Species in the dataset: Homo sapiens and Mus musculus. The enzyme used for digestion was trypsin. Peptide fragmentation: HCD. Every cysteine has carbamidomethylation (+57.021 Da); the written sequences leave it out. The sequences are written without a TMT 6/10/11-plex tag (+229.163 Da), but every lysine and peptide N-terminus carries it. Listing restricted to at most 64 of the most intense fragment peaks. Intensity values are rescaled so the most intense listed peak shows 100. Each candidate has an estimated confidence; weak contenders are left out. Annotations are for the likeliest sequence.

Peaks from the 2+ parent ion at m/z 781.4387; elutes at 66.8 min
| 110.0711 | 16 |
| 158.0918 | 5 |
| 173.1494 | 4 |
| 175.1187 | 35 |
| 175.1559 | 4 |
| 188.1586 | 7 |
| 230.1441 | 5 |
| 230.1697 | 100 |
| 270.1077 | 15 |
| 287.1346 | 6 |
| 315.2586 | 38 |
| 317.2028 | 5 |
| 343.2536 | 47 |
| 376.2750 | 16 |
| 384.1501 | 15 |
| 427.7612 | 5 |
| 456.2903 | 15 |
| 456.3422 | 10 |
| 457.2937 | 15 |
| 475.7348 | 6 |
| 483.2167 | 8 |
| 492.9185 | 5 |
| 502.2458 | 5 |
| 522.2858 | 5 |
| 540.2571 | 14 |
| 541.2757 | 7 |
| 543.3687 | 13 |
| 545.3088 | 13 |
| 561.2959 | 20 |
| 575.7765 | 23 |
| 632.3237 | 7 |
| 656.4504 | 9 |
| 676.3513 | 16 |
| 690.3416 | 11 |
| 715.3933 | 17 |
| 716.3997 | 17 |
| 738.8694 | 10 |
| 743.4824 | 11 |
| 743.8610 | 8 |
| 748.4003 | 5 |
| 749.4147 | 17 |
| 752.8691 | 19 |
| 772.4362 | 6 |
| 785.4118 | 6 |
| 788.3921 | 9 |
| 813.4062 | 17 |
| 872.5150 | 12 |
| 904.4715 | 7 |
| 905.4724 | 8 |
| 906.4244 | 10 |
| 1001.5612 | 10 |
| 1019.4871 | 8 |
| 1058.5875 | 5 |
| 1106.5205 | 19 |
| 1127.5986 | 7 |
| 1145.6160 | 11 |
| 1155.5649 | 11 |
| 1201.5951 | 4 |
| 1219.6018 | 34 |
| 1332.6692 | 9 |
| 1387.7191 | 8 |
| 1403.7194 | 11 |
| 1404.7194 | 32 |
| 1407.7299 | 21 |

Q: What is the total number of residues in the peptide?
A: Peptide length = 12 residues.

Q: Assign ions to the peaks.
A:
175.1187 y1
561.2959 y5
690.3416 y6
906.4244 y8
1019.4871 y9
1106.5205 y10
1219.6018 y11
343.2536 b1
456.3422 b2
543.3687 b3
656.4504 b4
743.4824 b5
872.5150 b6
1001.5612 b7
1058.5875 b8
1145.6160 b9
1387.7191 b11
158.0918 y1-NH3
287.1346 y2-NH3
1201.5951 y11-H2O
1127.5986 b9-H2O
315.2586 a1
772.4362 parent-H2O++
230.1697 tag ion

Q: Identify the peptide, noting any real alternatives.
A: ILSLSEEGSLER - 0.99

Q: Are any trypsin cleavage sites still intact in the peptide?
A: Zero.